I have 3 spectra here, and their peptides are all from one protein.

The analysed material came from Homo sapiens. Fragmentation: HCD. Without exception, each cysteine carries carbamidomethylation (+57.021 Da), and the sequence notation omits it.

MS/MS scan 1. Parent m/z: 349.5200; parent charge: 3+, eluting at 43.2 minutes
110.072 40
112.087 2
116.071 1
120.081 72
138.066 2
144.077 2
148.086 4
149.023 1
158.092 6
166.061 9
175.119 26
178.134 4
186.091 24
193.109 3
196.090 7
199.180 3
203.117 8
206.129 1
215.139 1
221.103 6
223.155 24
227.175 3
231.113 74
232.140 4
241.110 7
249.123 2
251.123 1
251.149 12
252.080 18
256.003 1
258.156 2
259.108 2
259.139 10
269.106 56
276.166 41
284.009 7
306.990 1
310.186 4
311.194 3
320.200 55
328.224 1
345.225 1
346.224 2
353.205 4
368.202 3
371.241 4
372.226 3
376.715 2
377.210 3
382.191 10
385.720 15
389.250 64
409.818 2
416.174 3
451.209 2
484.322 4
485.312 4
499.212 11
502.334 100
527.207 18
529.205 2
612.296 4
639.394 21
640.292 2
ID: EFMHILTR, probability 0.99
Assigned peaks: 502.334 [y4+]; 120.081 [Imm-F]; 389.250 [y3+]; 269.106 [internal-MH]; 320.200 [y5++]; 276.166 [y2+]; 110.072 [Imm-H]; 175.119 [y1+]; 223.155 [internal-HI-CO]; 639.394 [y5+]; 527.207 [b4-H2O+]; 385.720 [y6++]; 251.149 [internal-HI]; 259.139 [y2-NH3+]; 382.191 [internal-MHI]; 241.110 [internal-MH-CO]; 158.092 [y1-NH3+]; 371.241 [y3-H2O+]; 485.312 [y4-NH3+]; 484.322 [y4-H2O+]; 311.194 [y5-H2O++]; 416.174 [internal-FMH]; 227.175 [internal-IL]; 372.226 [y3-NH3+]; 377.210 [y6-NH3++]; 199.180 [internal-IL-CO]; 259.108 [b2-H2O+]; 258.156 [y2-H2O+]; 249.123 [a2+]; 112.087 [Imm-R-NH3]; 376.715 [y6-H2O++]; 640.292 [b5-H2O+]; 215.139 [internal-LT]; 328.224 [internal-ILT]

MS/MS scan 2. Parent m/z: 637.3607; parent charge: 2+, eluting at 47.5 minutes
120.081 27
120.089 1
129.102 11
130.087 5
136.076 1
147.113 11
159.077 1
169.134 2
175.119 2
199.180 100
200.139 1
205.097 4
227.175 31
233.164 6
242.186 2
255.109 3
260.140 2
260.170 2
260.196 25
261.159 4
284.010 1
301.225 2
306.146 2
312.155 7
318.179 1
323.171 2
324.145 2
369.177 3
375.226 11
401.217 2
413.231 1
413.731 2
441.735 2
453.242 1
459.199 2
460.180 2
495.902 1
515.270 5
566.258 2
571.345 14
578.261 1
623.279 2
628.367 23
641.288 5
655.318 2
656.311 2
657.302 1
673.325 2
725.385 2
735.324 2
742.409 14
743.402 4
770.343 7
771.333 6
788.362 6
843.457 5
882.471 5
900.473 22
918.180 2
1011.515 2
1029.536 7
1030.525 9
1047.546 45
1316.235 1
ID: IIFGTNGPVDLK, probability 0.99
Assigned peaks: 199.180 [a2+]; 1047.546 [y10+]; 227.175 [b2+]; 120.081 [Imm-F]; 260.196 [y2+]; 628.367 [y6+]; 900.473 [y9+]; 571.345 [y5+]; 742.409 [y7+]; 375.226 [y3+]; 129.102 [y1-H2O+]; 147.113 [y1+]; 1030.525 [y10-NH3+]; 1029.536 [y10-H2O+]; 312.155 [internal-PVD]; 233.164 [internal-IF-CO]; 843.457 [y8+]; 882.471 [b9-NH3+]; 130.087 [y1-NH3+]; 515.270 [y10-H2O++]; 205.097 [internal-FG]; 261.159 [internal-IF]; 369.177 [internal-GPVD]; 725.385 [y7-NH3+]; 242.186 [y2-H2O+]; 306.146 [internal-FGT]; 441.735 [y9-H2O++]; 159.077 [internal-GT]; 413.231 [y8-H2O++]; 318.179 [internal-IFG]

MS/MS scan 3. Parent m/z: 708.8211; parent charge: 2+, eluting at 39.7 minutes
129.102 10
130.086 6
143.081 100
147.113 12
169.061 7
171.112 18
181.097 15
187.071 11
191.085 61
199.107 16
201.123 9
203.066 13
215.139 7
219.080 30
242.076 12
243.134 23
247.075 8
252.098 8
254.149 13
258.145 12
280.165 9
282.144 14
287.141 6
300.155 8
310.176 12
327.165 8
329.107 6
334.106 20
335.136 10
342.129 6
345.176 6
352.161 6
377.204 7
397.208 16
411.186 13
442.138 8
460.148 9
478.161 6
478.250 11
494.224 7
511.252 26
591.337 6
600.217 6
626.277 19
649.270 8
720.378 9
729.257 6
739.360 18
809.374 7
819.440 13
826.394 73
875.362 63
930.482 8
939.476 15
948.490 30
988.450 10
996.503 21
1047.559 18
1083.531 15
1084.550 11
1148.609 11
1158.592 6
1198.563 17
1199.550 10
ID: SMDSGISLDNSYK, probability 0.99
Assigned peaks: 826.394 [y7+]; 191.085 [a2+]; 219.080 [b2+]; 511.252 [y4+]; 996.503 [y9+]; 334.106 [b3+]; 626.277 [y5+]; 739.360 [y6+]; 1198.563 [y11+]; 397.208 [y3+]; 939.476 [y8+]; 1083.531 [y10+]; 147.113 [y1+]; 258.145 [internal-SGI]; 310.176 [y2+]; 129.102 [y1-H2O+]; 460.148 [b5-H2O+]; 494.224 [y4-NH3+]; 809.374 [y7-NH3+]; 478.161 [b5+]; 130.086 [y1-NH3+]; 345.176 [internal-SGIS]

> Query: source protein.
Caspase-3 (CASP3, P42574).

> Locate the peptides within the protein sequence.
SMDSGISLDNSYK (26-38), IIFGTNGPVDLK (126-137), EFMHILTR (231-238).

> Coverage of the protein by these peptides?
They cover 12% of the protein, 33 of its 277 residues.